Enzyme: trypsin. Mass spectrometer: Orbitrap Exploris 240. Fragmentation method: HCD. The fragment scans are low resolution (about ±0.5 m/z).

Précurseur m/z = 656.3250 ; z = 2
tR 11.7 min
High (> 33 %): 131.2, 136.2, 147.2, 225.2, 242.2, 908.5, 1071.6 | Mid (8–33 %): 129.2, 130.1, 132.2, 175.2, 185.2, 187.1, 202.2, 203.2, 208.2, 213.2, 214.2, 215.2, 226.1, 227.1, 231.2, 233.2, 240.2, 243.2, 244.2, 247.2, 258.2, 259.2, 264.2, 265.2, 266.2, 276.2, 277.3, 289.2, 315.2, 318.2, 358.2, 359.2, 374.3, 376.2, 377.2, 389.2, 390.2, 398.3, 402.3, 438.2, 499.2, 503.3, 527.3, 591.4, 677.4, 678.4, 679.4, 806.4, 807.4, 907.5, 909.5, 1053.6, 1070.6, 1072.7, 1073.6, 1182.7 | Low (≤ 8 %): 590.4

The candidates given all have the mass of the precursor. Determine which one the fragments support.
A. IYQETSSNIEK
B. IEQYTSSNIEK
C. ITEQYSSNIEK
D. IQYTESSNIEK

The answer is D, IQYTESSNIEK.

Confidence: 99%
Fragment assignments: y1-H2O at 129.2; Imm-Y at 136.2; y1 at 147.2; a2 at 214.2; b2-NH3 at 225.2; b2 at 242.2; y2-H2O at 258.2; y2 at 276.2; a3 at 377.2; y3 at 389.2; y4 at 503.3; y5 at 590.4; y6 at 677.4; y7 at 806.4; y8 at 907.5; y9 at 1070.6